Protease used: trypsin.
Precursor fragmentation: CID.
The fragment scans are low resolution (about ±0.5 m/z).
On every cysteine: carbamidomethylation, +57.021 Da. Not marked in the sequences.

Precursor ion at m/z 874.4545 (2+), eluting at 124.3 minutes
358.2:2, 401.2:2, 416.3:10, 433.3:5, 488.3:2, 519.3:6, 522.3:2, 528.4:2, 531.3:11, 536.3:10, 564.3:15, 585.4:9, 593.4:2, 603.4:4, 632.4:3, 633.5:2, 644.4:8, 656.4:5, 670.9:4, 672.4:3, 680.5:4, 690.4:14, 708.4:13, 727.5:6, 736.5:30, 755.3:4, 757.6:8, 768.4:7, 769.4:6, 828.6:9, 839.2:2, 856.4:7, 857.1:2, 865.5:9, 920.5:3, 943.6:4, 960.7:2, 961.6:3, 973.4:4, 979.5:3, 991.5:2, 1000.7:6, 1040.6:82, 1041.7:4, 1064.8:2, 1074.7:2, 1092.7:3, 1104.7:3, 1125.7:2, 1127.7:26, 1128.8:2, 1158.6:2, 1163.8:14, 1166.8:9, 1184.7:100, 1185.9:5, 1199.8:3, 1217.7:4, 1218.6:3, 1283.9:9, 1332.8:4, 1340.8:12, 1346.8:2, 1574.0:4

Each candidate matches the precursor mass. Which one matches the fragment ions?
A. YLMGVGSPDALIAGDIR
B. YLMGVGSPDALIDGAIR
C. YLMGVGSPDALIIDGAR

Selected: B, YLMGVGSPDALIDGAIR. Match counts for b and y ions: 19 for A, 21 for B and 19 for C.

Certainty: firm
Peak labels:
416.3	y4+
531.3	y5+
536.3	a5+
564.3	b5+
593.4	a6+
603.4	b6-H2O+
644.4	y6+
670.9	y14++
680.5	a7+
690.4	b7-H2O+
708.4	b7+
736.5	y15++
757.6	y7+
828.6	y8+
865.5	prec-H2O++
920.5	b9+
943.6	y9+
973.4	b10-H2O+
991.5	b10+
1040.6	y10+
1041.7	y10+ M+1
1104.7	b11+
1127.7	y11+
1128.8	y11+ M+1
1184.7	y12+
1185.9	y12+ M+1
1217.7	b12+
1218.6	b12+ M+1
1283.9	y13+
1332.8	b13+
1340.8	y14+